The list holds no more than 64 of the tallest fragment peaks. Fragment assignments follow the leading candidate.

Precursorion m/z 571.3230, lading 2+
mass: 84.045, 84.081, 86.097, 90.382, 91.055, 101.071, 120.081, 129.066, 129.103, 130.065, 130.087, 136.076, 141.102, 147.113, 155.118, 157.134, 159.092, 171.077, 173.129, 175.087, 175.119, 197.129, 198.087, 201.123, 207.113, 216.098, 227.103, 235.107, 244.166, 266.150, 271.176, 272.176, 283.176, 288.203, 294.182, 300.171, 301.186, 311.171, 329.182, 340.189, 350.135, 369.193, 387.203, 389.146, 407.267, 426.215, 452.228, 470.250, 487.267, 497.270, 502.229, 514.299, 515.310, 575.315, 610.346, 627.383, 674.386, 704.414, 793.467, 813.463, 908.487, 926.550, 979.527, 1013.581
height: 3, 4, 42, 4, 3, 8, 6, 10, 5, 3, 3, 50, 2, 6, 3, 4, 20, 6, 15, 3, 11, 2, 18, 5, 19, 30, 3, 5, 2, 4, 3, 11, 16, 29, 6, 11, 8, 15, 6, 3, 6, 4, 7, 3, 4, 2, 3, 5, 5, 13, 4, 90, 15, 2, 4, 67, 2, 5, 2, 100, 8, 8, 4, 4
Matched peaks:
ion	m/z
y1	175.119
y2	288.203
y4	514.299
y5	627.383
y6	813.463
y7	926.550
y8	1013.581
b2	129.066
b3	216.098
b4	329.182
y2-NH3	271.176
y4-NH3	497.270
b3-H2O	198.087
b4-H2O	311.171
a2	101.071
a4	301.186
int(SL-CO)	173.129
int(SL)	201.123
int(PE)	227.103
int(LW-CO)	272.176
int(LW)	300.171
int(LPE)	340.189
int(SLW-H2O)	369.193
int(SLW)	387.203
Imm-E-H2O	84.045
Imm-L/I	86.097
Imm-W	159.092
Plausible peptides:
1) GASLWLPEIR [99%]
Modified residues: none
Calculated monoisotopic mass: 1140.6291 Da
Backbone bonds with an ion: 7 of 9
Species: Segatella baroniae
Measured neutral mass: 1140.631 Da
Order not shown by the fragments: G1-A2, P7-E8

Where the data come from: Taxonomy: Segatella baroniae B14. Sample details: strain: B14; material: cells; medium: M2-B. Protease for the digest: trypsin. Run on Q Exactive HF, fragmented with HCD.